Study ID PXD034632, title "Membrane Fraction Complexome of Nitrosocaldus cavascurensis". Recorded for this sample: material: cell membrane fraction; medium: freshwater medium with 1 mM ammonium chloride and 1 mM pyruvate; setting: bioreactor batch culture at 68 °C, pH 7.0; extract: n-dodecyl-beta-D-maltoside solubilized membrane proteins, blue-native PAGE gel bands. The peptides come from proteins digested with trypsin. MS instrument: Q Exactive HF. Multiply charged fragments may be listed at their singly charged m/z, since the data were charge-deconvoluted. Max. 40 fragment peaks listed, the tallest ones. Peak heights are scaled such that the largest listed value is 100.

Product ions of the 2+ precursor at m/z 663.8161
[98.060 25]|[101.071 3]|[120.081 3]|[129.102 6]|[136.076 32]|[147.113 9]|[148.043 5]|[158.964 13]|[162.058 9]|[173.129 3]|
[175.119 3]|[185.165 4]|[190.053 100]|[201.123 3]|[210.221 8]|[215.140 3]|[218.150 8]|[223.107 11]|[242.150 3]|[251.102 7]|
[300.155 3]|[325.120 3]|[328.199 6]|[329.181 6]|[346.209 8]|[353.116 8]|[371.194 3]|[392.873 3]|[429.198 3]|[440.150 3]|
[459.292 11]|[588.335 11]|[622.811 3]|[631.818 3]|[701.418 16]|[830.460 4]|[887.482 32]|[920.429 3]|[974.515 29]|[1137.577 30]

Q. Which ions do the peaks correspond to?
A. 101.071 [imm(Q)] | 129.102 [y1-H2O] | 136.076 [imm(Y)] | 147.113 [y1] | 162.058 [a1] | 190.053 [b1] | 201.123 [y2-NH3] | 218.150 [y2] | 223.107 [int YS-CO] | 242.150 [int LQ] | 251.102 [int YS] | 300.155 [int GEL] | 325.120 [a2] | 328.199 [y3-H2O] | 329.181 [y3-NH3] | 346.209 [y3] | 353.116 [b2] | 371.194 [int ELQ] | 429.198 [int GELE] | 440.150 [b3] | 459.292 [y4] | 588.335 [y5] | 631.818 [prec-CH4SO^2] | 701.418 [y6] | 830.460 [y7] | 887.482 [y8] | 974.515 [y9] | 1137.577 [y10]

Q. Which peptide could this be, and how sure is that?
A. [Acetyl]-M[Oxidation]YSGELELQAK 99%